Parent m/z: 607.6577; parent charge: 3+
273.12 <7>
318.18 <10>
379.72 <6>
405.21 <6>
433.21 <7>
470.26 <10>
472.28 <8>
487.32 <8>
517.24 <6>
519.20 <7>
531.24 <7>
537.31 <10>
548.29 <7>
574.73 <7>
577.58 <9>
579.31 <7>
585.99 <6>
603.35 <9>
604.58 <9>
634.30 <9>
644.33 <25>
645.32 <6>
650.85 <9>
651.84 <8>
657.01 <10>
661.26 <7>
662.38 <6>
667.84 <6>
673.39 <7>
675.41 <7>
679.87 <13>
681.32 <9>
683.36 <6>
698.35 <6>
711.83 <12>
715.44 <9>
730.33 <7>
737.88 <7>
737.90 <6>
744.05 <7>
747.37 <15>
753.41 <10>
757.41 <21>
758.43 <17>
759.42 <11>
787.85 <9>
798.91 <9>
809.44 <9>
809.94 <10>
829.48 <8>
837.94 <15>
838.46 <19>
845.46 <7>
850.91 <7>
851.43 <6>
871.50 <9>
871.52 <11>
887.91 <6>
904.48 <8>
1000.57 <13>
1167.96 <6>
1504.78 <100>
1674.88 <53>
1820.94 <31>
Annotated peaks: b15+ (1674.88); b6+ (644.33); b7+ (757.41); b15++ (837.94); y6+ (715.44); y4+ (487.32); b8+ (904.48); b5+ (531.24); b12++ (667.84)
Likeliest peptide: TKDGELLFSN(+0.98)IDLNLK (0.35) / TKDGELLFSNIDLNLK isolated at M+1 (0.20)
The 1 Da shift has two readings: isotope or deamidation.
Precursor neutral mass: 1819.951 Da

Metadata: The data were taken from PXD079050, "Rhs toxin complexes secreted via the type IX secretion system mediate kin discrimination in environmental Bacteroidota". The sample derives from Chryseobacterium nematophagum. Sample conditions: material: culture supernatant (secreted proteins); time: overnight culture; extract: TCA precipitation. The digestion used trypsin. Instrument | timsTOF HT.